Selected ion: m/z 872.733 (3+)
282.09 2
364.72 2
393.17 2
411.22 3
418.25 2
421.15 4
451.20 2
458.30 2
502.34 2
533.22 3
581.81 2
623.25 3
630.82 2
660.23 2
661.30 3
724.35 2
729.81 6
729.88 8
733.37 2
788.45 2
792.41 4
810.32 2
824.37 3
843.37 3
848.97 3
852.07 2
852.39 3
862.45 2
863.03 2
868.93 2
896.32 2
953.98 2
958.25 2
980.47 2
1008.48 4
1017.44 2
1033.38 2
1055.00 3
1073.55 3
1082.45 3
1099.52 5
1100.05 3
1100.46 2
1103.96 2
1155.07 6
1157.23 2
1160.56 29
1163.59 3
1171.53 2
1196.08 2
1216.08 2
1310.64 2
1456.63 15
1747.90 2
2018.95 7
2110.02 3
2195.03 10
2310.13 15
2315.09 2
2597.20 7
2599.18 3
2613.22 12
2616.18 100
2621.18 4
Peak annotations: a3 (393.17), b3 (421.15), y7 (788.45), y14(2+) (792.41), b8 (896.32), y17(2+) (953.98), b9 (1033.38), y19(2+) (1055.00), y21(2+) (1155.07), y10 (1160.56), b21(2+) (1171.53), b13 (1456.63), prec (2616.18)
ID: M(ox)C(cam)LSSN(deam)GEHPNLVPC(cam)DATDLLQK
Match confidence: 0.85
PTMs: oxidation on M1, carbamidomethylation on C2, deamidation on N6 and carbamidomethylation on C15; Molecular formula: C107H174N30O40S3; Intensity explained: 50%; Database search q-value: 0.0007; Taxon: Mus musculus; Order taken from the database: M1-C2, S5-N6, G7-E8, P10-V13, P14-D16, A17-L21, Q22-K23

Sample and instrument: Source organism: Mus musculus. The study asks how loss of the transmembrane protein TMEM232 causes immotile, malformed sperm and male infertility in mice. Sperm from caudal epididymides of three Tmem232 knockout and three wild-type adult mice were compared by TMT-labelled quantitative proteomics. Sample details: material: sperm from caudal epididymis; time: 8 weeks old; multiplexed genotypes: Tmem232 knockout and wild type. Digested with trypsin. Instrument used: timsTOF Pro. These are deconvoluted peaks, so an ion of higher charge, the precursor included, can appear at its 1+ m/z.